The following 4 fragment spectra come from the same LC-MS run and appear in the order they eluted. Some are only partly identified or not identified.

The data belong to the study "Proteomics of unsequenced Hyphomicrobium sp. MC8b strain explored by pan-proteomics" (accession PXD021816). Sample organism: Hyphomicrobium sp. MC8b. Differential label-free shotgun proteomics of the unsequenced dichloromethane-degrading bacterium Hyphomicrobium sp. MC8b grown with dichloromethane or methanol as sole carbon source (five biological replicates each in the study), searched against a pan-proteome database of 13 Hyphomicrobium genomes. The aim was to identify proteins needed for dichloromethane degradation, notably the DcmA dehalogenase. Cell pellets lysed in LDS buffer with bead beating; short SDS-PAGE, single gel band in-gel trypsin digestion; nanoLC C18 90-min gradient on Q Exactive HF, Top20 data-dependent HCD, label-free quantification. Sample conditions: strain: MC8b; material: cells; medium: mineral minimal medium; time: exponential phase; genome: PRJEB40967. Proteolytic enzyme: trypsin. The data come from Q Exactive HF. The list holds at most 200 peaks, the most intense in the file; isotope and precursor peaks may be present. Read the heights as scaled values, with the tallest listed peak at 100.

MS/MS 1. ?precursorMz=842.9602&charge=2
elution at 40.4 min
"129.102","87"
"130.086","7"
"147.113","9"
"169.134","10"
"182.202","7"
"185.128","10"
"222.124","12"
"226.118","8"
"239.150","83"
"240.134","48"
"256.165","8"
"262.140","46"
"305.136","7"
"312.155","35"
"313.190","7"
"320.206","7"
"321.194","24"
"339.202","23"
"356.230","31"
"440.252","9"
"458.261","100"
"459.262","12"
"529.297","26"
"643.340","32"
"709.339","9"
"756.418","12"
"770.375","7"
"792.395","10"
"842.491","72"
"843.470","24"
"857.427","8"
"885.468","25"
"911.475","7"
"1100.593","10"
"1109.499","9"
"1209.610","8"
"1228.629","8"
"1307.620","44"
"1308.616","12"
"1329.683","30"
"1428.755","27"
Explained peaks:
  129.102 y1-H2O
  130.086 y1-NH3
  147.113 y1
  239.150 b2-H2O
  240.134 b2-NH3
  312.155 int(PAE[Methyl])
  339.202 b3-NH3
  356.230 b3
  440.252 b4-NH3
  458.261 y4
  459.262 y4 13C
  529.297 y5
  643.340 y6
  756.418 y7
  885.468 y8
  911.475 b8-H2O
  1228.629 y11
  1329.683 y12
  1428.755 y13
Matches:
* QKVTE[Methyl]SIEINAPAE[Methyl]K 0.85
Backbone bonds with an ion: 9 of 14
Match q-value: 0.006

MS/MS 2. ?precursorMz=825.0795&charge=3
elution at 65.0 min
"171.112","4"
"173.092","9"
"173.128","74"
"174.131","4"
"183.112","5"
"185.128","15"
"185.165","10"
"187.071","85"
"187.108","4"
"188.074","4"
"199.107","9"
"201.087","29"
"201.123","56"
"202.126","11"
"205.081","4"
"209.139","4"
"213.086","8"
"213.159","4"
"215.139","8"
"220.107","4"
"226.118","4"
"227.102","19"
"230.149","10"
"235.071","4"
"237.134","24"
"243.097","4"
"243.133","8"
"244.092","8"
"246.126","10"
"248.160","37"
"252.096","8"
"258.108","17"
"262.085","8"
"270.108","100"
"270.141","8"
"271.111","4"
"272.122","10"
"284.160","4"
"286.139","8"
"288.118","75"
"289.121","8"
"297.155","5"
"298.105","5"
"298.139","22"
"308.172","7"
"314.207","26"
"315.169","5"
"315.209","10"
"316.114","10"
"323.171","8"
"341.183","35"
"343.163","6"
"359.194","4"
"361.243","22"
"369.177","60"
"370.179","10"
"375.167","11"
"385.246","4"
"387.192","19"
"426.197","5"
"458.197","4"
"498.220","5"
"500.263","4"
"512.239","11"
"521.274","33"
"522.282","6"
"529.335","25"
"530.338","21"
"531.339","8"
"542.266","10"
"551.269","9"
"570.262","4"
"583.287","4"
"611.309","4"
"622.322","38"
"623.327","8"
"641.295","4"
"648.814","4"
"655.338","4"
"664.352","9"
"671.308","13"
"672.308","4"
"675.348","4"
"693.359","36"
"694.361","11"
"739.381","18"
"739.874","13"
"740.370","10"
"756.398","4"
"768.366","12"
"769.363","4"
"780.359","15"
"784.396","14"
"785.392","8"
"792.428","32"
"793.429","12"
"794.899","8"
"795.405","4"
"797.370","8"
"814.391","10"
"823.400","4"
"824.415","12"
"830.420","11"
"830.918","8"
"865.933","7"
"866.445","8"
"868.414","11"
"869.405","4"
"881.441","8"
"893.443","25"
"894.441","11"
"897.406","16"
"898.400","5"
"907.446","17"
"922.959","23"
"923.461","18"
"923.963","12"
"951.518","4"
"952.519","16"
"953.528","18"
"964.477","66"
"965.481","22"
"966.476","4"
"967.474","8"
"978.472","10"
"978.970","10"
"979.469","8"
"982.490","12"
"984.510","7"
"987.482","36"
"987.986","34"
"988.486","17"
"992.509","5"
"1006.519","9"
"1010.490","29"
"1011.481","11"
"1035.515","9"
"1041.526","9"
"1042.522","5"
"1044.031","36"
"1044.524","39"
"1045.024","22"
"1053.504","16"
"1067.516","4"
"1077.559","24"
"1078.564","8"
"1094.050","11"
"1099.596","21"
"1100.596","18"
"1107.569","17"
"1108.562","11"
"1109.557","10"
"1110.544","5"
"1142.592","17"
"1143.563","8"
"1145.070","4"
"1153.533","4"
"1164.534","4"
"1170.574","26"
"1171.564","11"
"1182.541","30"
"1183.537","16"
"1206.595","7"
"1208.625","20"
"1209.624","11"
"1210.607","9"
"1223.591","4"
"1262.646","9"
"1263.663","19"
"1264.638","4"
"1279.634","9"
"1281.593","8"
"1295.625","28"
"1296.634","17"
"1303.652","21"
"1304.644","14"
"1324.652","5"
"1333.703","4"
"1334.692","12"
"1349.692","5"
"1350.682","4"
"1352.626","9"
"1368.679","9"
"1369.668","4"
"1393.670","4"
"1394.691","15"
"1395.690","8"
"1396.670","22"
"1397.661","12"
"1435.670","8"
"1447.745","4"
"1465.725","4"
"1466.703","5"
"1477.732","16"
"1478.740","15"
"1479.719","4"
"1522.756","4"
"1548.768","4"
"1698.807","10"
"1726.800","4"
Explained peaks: no assignments
Matches: none found

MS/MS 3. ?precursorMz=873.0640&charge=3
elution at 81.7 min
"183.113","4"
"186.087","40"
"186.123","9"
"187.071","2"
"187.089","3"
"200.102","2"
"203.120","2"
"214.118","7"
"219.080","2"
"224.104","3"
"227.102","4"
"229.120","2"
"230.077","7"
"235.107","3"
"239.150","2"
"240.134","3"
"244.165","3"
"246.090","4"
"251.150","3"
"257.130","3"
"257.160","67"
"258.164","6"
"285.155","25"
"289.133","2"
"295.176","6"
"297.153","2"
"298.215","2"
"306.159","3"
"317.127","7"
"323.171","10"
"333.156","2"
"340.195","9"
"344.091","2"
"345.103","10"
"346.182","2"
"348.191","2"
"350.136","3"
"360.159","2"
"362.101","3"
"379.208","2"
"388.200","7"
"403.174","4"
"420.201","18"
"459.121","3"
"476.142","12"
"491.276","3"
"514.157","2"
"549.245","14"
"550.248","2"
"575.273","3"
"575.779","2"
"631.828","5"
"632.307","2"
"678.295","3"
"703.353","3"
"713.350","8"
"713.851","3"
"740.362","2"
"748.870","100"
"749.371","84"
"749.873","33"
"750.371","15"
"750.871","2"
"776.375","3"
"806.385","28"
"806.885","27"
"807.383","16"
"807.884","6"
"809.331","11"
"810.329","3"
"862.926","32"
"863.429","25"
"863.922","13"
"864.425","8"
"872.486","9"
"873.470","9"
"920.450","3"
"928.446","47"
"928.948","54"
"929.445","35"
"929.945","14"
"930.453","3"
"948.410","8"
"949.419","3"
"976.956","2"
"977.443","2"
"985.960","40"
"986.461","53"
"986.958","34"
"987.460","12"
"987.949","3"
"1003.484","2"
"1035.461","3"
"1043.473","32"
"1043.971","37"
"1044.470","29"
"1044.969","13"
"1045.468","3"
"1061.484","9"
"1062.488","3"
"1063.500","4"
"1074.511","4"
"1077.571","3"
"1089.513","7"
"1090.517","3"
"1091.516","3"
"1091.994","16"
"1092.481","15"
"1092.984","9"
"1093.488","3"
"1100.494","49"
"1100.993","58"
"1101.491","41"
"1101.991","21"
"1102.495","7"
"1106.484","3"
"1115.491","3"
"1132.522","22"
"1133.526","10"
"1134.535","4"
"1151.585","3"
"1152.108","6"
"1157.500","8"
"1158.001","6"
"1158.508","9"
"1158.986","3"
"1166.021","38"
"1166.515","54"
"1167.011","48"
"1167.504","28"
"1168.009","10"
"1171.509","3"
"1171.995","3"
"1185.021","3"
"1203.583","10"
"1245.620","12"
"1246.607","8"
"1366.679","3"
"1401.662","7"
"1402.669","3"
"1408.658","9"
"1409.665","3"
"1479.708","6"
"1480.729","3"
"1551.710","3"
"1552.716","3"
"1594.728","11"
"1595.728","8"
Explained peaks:
  186.087 b3
  187.071 int(DA)
  187.089 b3 13C
  214.118 int(GGV)
  229.120 int(ID)
  230.077 int(ND)
  235.107 int(AY)
  246.090 int(MN)
  257.160 a4
  258.164 a4 13C
  285.155 b4
  289.133 y2-NH3
  298.215 int(IAL)
  306.159 y2
  345.103 int(NDD)
  348.191 int(AYI)
  350.136 int(DAY)
  360.159 int(DMI)
  362.101 int(DDM)
  403.174 y3-NH3
  420.201 y3
  476.142 int(MNDD)
  549.245 y4
  550.248 y4 13C
  575.273 y9++
  575.779 y9++ 13C
  713.350 y11++
  713.851 y11++ 13C
  740.362 y12-NH3++
  748.870 y12++
  749.371 y12++ 13C
  749.873 y12++ 13C2
  750.371 y12++ 13C3
  806.385 y13++
  806.885 y13++ 13C
  807.383 y13++ 13C2
  807.884 y13++ 13C3
  809.331 y6
  810.329 y6 13C
  862.926 y14++
  863.429 y14++ 13C
  928.446 y15++
  928.948 y15++ 13C
  929.445 y15++ 13C2
  929.945 y15++ 13C3
  948.410 y7-NH3
  949.419 y7-NH3 13C
  976.956 y16-H2O++
  977.443 y16-NH3++
  985.960 y16++
  986.461 y16++ 13C
  986.958 y16++ 13C2
  987.460 y16++ 13C3
  1043.473 y17++
  1043.971 y17++ 13C
  1044.470 y17++ 13C2
  1044.969 y17++ 13C3
  1061.484 y8-NH3
  1062.488 y8-NH3 13C
  1063.500 y8-NH3 13C2
  1100.494 y18++
  1100.993 y18++ 13C
  1101.491 y18++ 13C2
  1101.991 y18++ 13C3
  1132.522 y9-NH3
  1133.526 y9-NH3 13C
  1134.535 y9-NH3 13C2
  1157.500 y19-NH3++
  1158.001 y19-NH3++ 13C
  1158.508 y19-NH3++ 13C2
  1166.021 y19++
  1166.515 y19++ 13C
  1167.011 y19++ 13C2
  1167.504 y19++ 13C3
  1408.658 y11-NH3
  1409.665 y11-NH3 13C
  1479.708 y12-NH3
  1594.728 y13-NH3
  1595.728 y13-NH3 13C
Matches:
* AGGVMNDDMIDAYIALRMEENMR at M+2 0.99
Backbone bonds with an ion: 15 of 22
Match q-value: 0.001

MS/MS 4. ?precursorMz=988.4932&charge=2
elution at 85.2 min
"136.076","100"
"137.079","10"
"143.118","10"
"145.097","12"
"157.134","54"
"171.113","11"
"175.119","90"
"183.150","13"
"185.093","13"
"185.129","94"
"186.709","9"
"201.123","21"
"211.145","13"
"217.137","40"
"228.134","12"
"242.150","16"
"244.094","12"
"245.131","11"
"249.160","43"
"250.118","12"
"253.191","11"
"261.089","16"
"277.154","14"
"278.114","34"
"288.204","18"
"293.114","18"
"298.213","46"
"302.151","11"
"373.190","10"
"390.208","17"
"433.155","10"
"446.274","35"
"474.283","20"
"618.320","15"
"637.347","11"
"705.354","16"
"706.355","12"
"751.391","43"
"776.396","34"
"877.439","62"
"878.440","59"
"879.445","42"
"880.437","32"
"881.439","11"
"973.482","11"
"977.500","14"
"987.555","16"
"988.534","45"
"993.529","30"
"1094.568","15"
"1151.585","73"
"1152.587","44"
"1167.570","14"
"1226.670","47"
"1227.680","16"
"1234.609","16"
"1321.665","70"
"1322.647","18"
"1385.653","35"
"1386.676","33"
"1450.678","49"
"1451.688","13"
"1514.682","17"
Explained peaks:
  136.076 imm Y
  137.079 imm Y 13C
  175.119 y1
  288.204 y2
  474.283 y3
  637.347 y4
  751.391 y5
  880.437 y6
  881.439 y6 13C
  993.529 y7
  1094.568 y8
  1151.585 y9
  1152.587 y9 13C
Matches:
* TLLYEAMGTLENYWLR at M+3 0.90
Backbone bonds with an ion: 9 of 15
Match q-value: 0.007